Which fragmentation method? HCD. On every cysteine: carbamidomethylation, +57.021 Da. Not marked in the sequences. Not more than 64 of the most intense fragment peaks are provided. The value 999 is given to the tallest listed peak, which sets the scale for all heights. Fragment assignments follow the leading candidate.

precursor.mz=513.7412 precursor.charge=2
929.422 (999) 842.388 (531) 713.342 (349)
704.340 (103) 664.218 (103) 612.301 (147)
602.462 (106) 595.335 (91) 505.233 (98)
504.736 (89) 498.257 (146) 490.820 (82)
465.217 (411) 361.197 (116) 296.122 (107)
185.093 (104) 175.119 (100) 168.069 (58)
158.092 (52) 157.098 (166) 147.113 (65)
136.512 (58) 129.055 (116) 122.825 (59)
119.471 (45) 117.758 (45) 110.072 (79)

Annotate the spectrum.
175.119 [y1 +R]; 361.197 [y2 +W]; 498.257 [y3 +H]; 612.301 [y4 +N]; 713.342 [y5 +T]; 842.388 [y6 +E]; 929.422 [y7 +S]; 465.217 [y7++]; 185.093 [b2 +PS]; 158.092 [y1-NH3]; 296.122 [b3-H2O]; 157.098 [a2]; 504.736 [precursor-H2O++]; 505.233 [precursor-NH3++]; 110.072 [H immonium]

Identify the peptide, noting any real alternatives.
PSETNHWR, 99%

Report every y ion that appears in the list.
y1, y2, y3, y4, y5, y6 and y7.